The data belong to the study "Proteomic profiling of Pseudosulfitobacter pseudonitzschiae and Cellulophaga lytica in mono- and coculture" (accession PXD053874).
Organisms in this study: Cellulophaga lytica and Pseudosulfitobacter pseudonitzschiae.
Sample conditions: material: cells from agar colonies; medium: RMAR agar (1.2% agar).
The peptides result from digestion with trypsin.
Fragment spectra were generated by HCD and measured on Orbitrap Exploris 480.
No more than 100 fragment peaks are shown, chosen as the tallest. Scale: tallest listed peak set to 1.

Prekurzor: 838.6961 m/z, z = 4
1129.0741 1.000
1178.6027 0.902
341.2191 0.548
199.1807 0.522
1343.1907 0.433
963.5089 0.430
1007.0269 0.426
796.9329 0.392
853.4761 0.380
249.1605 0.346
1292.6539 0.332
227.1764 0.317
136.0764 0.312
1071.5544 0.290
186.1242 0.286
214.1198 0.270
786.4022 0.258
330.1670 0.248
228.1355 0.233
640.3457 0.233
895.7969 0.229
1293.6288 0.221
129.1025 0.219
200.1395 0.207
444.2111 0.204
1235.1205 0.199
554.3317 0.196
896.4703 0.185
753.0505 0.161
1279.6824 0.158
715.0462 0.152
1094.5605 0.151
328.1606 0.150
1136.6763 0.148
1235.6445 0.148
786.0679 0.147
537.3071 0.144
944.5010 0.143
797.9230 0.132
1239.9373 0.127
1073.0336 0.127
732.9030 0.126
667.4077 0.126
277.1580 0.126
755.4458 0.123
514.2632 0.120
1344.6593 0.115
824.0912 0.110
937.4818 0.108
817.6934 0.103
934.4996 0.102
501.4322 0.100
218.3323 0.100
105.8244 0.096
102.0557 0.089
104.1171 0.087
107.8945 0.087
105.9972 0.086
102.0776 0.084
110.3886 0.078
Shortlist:
- LINVNITDIVDESGYIEALGKEAAAHAINAAR | 0.90
Calculated monoisotopic mass: 3350.7470 Da | Precursor mass error: +2.5 ppm | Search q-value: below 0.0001 | From protein: Band 7 protein (Celly_1033, F0REQ7) | Residues: 180-211 | Organism: Cellulophaga lytica | Precursor neutral mass: 3350.755 Da
Marked peaks:
mz,ion
1129.07,y22 2+
1178.60,y23 2+
341.22,b3
199.18,a2
1343.19,y26 2+
963.51,y19 2+
1007.03,y20 2+
796.93,y16 2+
853.48,y17 2+
249.16,internal YI-CO
1292.65,y25 2+
227.18,b2
136.08,Y immonium
1071.55,y21 2+
186.12,internal GK
214.12,internal NV
786.40,y23 3+ M+1
330.17,internal ITD
228.14,internal IN
640.35,y13 2+
895.80,y26 3+
200.14,internal IN-CO
444.21,internal NITD
1235.12,y24 2+
554.33,b5
753.05,y22 3+
1279.68,y13
1094.56,y11
328.16,internal NVN
786.07,y23 3+
537.31,b5-NH3
667.41,b6
277.16,internal YI
102.06,E immonium